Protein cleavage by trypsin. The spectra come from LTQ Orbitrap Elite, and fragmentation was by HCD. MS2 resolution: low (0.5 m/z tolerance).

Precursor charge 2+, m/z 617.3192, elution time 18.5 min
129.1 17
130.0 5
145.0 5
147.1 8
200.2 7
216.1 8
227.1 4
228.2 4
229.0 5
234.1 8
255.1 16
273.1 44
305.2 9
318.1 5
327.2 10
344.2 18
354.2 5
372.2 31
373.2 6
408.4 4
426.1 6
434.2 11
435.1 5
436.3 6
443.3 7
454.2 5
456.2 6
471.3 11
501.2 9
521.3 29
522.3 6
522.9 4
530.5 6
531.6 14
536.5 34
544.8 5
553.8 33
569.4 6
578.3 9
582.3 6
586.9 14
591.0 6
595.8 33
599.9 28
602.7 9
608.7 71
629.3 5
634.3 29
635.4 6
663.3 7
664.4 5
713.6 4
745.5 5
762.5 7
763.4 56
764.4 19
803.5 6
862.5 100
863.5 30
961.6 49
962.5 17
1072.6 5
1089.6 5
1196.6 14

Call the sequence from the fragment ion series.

The neutral mass of the precursor (m/z 617.3192, 2+) is 1232.624 Da.

The y-ion series, read from the C-terminus, with a start of 19.018 (water plus a proton):
y1 147.1: +128.1 = K/Q
y2 234.1: +87.0 = S
y3 305.2: +71.1 = A
y4 434.2: +129.0 = E
y5 521.3: +87.1 = S
y6 634.3: +113.0 = L/I
y7 763.4: +129.1 = E
y8 862.5: +99.1 = V
y9 961.6: +99.1 = V
y10 1089.6: +128.0 = K/Q
Going from the last y ion to the whole peptide (MH+): 144.0 = tentatively G + S, order unknown

Here is the b series, read from the N-terminus and starting from a proton (1.007):
b2 145.0: +144.0 = tentatively G + S, order unknown
b3 273.1: +128.1 = K/Q
b4 372.2: +99.1 = V
b5 471.3: +99.1 = V

These singly charged ions give only part of the sequence: <gap 144.0>(K/Q)VVELSEAS(K/Q). Read L as L or I.

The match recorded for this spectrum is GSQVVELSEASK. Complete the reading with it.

The gap of 144.0 is GS, calculated 144.053.
Peptide mass: 1232.625 Da (calculated).

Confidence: very strong, 99%
Identified fragments: y(8) at 862.5, prec-H2O++ at 608.7, y(7) at 763.4, y(9) at 961.6, b(3) at 273.1, y(10)-H2O++ at 536.5, b(4) at 372.2, y(8) isotope at 863.5, y(5) at 521.3, y(6) at 634.3, y(7) isotope at 764.4, a(4) at 344.2, y(9) isotope at 962.5, y(1)-H2O at 129.1, b(3)-H2O at 255.1, b(5) at 471.3, y(4) at 434.2, y(3) at 305.2, y(2) at 234.1, y(1) at 147.1, y(2)-H2O at 216.1, a(5) at 443.3, y(5) isotope at 522.3, b(4) isotope at 373.2, b(6)-H2O at 582.3, y(6) isotope at 635.4, b(2) at 145.0, y(10) at 1089.6, y(7)-H2O at 745.5, b(5)-NH3 at 454.2, y(10)-NH3 at 1072.6, b(4)-H2O at 354.2